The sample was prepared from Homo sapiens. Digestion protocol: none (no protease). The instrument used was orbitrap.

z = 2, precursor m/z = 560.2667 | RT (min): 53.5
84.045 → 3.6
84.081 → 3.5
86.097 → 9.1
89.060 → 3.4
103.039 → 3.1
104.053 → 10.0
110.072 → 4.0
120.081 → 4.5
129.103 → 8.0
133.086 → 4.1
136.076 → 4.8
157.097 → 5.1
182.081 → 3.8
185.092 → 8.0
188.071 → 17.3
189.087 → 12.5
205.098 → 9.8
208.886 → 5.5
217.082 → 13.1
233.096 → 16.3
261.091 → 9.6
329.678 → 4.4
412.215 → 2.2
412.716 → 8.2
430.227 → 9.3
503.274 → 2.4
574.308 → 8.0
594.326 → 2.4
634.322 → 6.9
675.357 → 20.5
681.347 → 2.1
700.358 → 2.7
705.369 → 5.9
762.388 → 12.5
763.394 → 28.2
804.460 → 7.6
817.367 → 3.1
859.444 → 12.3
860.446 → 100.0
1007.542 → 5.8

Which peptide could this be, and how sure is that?
MEPSTAARAW, probability 0.99

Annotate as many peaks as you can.
mz,ion
84.045,E-H2O immonium
104.053,M immonium
205.098,y1
233.096,a2
261.091,b2
430.227,y8++
503.274,y4
574.308,y5
675.357,y6
762.388,y7
859.444,y8